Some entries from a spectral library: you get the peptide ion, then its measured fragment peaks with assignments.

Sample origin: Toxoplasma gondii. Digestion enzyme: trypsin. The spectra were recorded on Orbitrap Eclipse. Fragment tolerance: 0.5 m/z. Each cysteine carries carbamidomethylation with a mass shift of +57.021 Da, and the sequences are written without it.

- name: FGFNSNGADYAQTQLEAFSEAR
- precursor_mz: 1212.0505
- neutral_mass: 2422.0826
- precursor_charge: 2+
120.1 Th, 360
175.2 Th, 315 y1
205.1 Th, 126 b2
246.2 Th, 479 y2
257.1 Th, 142
352.2 Th, 172 b3
395.3 Th, 317
421.3 Th, 173
445.3 Th, 135 y4-NH3
462.3 Th, 637 y4
463.3 Th, 162 y4 iso1
466.3 Th, 291 b4
494.4 Th, 487
508.3 Th, 173
560.3 Th, 148
591.3 Th, 250
609.4 Th, 608 y5
610.4 Th, 188 y5 iso1
632.4 Th, 175
633.4 Th, 171
650.3 Th, 202 b6-NH3
672.4 Th, 141
679.4 Th, 144
680.5 Th, 986 y6
681.4 Th, 274 y6 iso1
690.3 Th, 196
707.4 Th, 202 b7-NH3
761.4 Th, 167
778.4 Th, 159 b8-NH3
791.5 Th, 132 y7-H2O
809.5 Th, 704 y7
810.5 Th, 303 y7 iso1
875.3 Th, 130
876.5 Th, 197
910.4 Th, 127 b9
922.6 Th, 603 y8
923.5 Th, 292 y8 iso1
944.6 Th, 141
1033.6 Th, 130 y9-NH3
1034.7 Th, 132
1050.6 Th, 577 y9
1051.7 Th, 300 y9 iso1
1151.7 Th, 999 y10
1152.7 Th, 671 y10 iso1
1153.6 Th, 168
1262.8 Th, 262 y11-NH3
1263.8 Th, 132 y11-NH3 iso1
1279.7 Th, 754 y11
1280.7 Th, 472 y11 iso1
1281.8 Th, 186
1350.8 Th, 906 y12
1351.8 Th, 663 y12 iso1
1352.8 Th, 218
1513.9 Th, 613 y13
1514.9 Th, 584 y13 iso1
1516.0 Th, 169
1629.0 Th, 579 y14
1630.0 Th, 495 y14 iso1
1630.9 Th, 153
1700.0 Th, 138 y15
1757.0 Th, 362 y16
1757.9 Th, 350 y16 iso1
1759.0 Th, 142
1871.1 Th, 154 y17
$$$$
Estimated confidence: 99%

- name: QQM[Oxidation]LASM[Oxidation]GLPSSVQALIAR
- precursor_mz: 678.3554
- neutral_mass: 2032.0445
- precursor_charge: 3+
120.1 Th, 325
129.1 Th, 224
136.2 Th, 134
175.1 Th, 231 y1
187.1 Th, 120
199.2 Th, 153
213.1 Th, 123
235.2 Th, 119
272.2 Th, 147 y5++
359.3 Th, 137 y3
402.5 Th, 162
411.4 Th, 120
447.6 Th, 134
472.3 Th, 135 y4
488.3 Th, 142
521.4 Th, 363 y10++
522.9 Th, 159
538.6 Th, 136
543.4 Th, 135 y5
570.4 Th, 162 b5-H2O
587.5 Th, 159
588.4 Th, 124
595.4 Th, 124
612.5 Th, 117
613.8 Th, 220
616.6 Th, 140
628.3 Th, 126
629.5 Th, 174
633.4 Th, 152
634.5 Th, 163
640.5 Th, 142
646.6 Th, 117
657.3 Th, 158
663.3 Th, 121
665.5 Th, 140
669.6 Th, 280
671.5 Th, 176 y6
672.4 Th, 265
682.4 Th, 259
683.3 Th, 181
693.4 Th, 119
709.6 Th, 122
711.8 Th, 123
743.5 Th, 123
790.6 Th, 158
792.0 Th, 140
813.2 Th, 128
815.4 Th, 117 y16++
821.5 Th, 182
825.5 Th, 128
834.4 Th, 121
843.8 Th, 142
857.6 Th, 182 y8
864.4 Th, 127
865.7 Th, 117
879.4 Th, 337 b8
880.4 Th, 197 b8 iso1
899.6 Th, 145
933.7 Th, 123
944.7 Th, 156 y9
994.6 Th, 145
1041.7 Th, 999 y10
1042.7 Th, 761 y10 iso1
1043.7 Th, 174
$$$$
Estimated confidence: 99%

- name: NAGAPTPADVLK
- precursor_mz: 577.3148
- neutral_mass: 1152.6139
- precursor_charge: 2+
84.0 Th, 241
86.1 Th, 289 immonium L/I
88.1 Th, 114
110.0 Th, 230
120.1 Th, 146
129.2 Th, 266 y1-H2O
130.2 Th, 140
136.1 Th, 150
141.1 Th, 256
147.0 Th, 120 y1
158.1 Th, 443 a2
171.1 Th, 198
175.1 Th, 390
186.1 Th, 840 b2
199.2 Th, 145
200.1 Th, 155
226.1 Th, 136 b3-NH3
243.1 Th, 786 b3
244.1 Th, 115
260.3 Th, 122 y2
262.1 Th, 173
314.2 Th, 228 b4
351.1 Th, 118
359.2 Th, 158 y3
362.0 Th, 123
383.3 Th, 180 a5
419.3 Th, 126
420.5 Th, 164
436.2 Th, 127
474.2 Th, 142
482.3 Th, 134
489.0 Th, 125
504.8 Th, 136
525.4 Th, 138
527.4 Th, 118 y5-H2O
537.0 Th, 146
559.6 Th, 157
563.3 Th, 116
564.5 Th, 145
567.8 Th, 181
568.8 Th, 266
581.4 Th, 180
588.4 Th, 276
602.2 Th, 125
609.8 Th, 125
614.0 Th, 124
615.9 Th, 175
622.6 Th, 139
630.4 Th, 117
642.5 Th, 573 y6
643.5 Th, 356
676.4 Th, 146
678.7 Th, 331
691.5 Th, 134
722.5 Th, 115
743.5 Th, 172 y7
752.7 Th, 452
778.2 Th, 132
779.3 Th, 167
822.6 Th, 160
840.6 Th, 999 y8
841.6 Th, 387 y8 iso1
968.7 Th, 264 y10
969.6 Th, 145 y10 iso1
$$$$
Estimated confidence: 99%

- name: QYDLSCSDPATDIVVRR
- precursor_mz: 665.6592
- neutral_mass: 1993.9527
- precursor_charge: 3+
120.1 Th, 65
129.1 Th, 43
136.2 Th, 41 immonium Y
147.2 Th, 33
175.1 Th, 55 y1
200.1 Th, 35
231.2 Th, 38
247.2 Th, 62
264.2 Th, 67 a2
275.2 Th, 53
287.2 Th, 55
321.8 Th, 70
389.2 Th, 45 b3-H2O
390.1 Th, 62 b3-NH3
422.0 Th, 43
474.2 Th, 39
475.4 Th, 35
503.2 Th, 42 b4-NH3
505.6 Th, 35
514.0 Th, 999 y9++
515.0 Th, 91
554.5 Th, 34
562.4 Th, 32
571.4 Th, 51 y10++
572.5 Th, 36
590.3 Th, 42
606.4 Th, 38
615.0 Th, 184 y11++
616.0 Th, 34
633.6 Th, 40
641.5 Th, 33
642.6 Th, 40 y5
643.6 Th, 46
648.4 Th, 79
651.5 Th, 32
653.9 Th, 52
656.1 Th, 54
657.1 Th, 43
658.3 Th, 36
660.0 Th, 693 prec-H2O+++
661.0 Th, 36
695.1 Th, 224 y12++
700.2 Th, 33
702.5 Th, 37
713.5 Th, 38
714.5 Th, 43
721.2 Th, 40
729.6 Th, 53
732.3 Th, 34
738.7 Th, 501 y13++
739.5 Th, 130
786.2 Th, 33
795.2 Th, 148 y14++
808.1 Th, 33
843.8 Th, 41
852.7 Th, 357 y15++
853.6 Th, 41
872.9 Th, 43
929.6 Th, 47 y8
934.3 Th, 77
951.5 Th, 55
955.7 Th, 39
1025.6 Th, 33
1113.7 Th, 36
$$$$
Estimated confidence: 99%